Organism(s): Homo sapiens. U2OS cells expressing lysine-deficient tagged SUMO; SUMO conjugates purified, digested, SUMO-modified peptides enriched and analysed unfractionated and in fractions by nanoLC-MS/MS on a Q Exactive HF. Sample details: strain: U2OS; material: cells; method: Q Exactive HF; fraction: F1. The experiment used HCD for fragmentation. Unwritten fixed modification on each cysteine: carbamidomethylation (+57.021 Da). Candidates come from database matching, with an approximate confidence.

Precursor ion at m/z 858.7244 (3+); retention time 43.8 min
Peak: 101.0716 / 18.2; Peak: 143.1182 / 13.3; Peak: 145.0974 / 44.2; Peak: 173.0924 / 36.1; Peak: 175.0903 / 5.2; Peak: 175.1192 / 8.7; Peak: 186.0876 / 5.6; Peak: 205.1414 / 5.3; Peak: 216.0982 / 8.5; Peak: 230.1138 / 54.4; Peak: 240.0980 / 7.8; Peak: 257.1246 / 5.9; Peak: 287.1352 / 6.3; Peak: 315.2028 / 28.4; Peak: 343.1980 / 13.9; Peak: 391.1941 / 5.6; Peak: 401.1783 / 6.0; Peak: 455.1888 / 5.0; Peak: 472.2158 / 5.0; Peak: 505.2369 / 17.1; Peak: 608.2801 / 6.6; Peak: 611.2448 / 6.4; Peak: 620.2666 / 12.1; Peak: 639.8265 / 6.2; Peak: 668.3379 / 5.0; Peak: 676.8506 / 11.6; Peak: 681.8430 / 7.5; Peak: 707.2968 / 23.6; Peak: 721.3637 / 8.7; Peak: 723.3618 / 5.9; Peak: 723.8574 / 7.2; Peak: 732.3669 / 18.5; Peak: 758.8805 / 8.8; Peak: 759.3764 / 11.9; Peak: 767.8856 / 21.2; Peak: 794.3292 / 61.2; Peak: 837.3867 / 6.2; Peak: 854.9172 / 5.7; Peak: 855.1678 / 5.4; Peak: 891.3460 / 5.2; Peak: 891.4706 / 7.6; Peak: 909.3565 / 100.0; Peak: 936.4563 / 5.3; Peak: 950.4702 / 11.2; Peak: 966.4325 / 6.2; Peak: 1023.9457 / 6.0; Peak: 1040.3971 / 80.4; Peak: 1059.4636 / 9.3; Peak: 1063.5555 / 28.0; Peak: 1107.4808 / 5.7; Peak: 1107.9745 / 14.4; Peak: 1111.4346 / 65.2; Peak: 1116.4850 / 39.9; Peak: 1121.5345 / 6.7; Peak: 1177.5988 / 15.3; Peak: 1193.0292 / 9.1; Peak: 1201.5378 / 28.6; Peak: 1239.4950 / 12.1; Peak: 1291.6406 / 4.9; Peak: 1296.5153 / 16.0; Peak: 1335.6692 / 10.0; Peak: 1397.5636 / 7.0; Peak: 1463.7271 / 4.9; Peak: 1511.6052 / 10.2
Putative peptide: TAGINADGHLINTGQAMDSSDNSER
Chance of being right: 0.99
PTMs: none; Monoisotopic mass: 2573.1412 Da; Intensity explained: 89%; From protein: Transcription factor Sp3 (SP3, Q02447); Position in protein: 287-311; Taxon: Homo sapiens
Assignments: 101.0716: immonium Q, 145.0974: a2, 173.0924: b2, 175.1192: y1, 186.0876: int. NA, 216.0982: int. NT, 230.1138: b3, 257.1246: int. GQA, 287.1352: y2-NH3, 315.2028: a4, 343.1980: b4, 391.1941: y3, 401.1783: int. NTGQ, 505.2369: y4, 611.2448: y11-H2O^2+, 620.2666: y5, 639.8265: b13^2+, 668.3379: b14^2+, 707.2968: y6, 723.3618: b15-H2O^2+, 723.8574: b15-NH3^2+, 732.3669: b15^2+, 758.8805: b16-H2O^2+, 759.3764: b16-NH3^2+, 767.8856: b16^2+, 794.3292: y7, 837.3867: b9, 891.3460: y8-H2O, 909.3565: y8, 950.4702: b10, 966.4325: y18^2+, 1023.9457: y19^2+, 1040.3971: y9, 1059.4636: y20^2+, 1063.5555: b11, 1107.4808: y21-H2O^2+, 1107.9745: y21-NH3^2+, 1111.4346: y10, 1116.4850: y21^2+, 1177.5988: b12, 1193.0292: y23-NH3^2+, 1201.5378: y23^2+, 1239.4950: y11, 1296.5153: y12, 1335.6692: b14, 1397.5636: y13, 1463.7271: b15, 1511.6052: y14